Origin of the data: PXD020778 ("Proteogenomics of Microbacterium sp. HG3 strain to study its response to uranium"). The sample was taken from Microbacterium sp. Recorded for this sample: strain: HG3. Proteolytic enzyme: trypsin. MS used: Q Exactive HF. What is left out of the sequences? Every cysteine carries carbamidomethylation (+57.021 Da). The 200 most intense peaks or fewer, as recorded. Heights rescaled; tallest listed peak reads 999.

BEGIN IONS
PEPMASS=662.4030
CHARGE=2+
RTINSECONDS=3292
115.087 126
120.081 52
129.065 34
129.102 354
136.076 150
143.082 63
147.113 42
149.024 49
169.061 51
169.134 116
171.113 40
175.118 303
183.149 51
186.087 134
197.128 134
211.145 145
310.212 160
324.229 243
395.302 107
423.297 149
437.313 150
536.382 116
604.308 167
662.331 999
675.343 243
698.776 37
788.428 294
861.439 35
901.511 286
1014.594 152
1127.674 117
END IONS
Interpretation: VPLLLIAGEKDR (0.99)
Modifications: none
Monoisotopic mass: 1322.7922 Da
Bonds covered: 7 of 11
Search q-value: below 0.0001
Observed mass: 1322.791 Da
Residues the ladder does not order: V1-P2, G8-D11
Fragment assignments:
175.12  y1
604.31  y5
675.34  y6
788.43  y7
901.51  y8
1014.59  y9
1127.67  y10
197.13  b2
310.21  b3
423.30  b4
536.38  b5
169.13  a2
395.30  a4
129.07  internal AG
183.15  internal PL-CO
211.15  internal PL
324.23  internal PLL
437.31  internal PLLL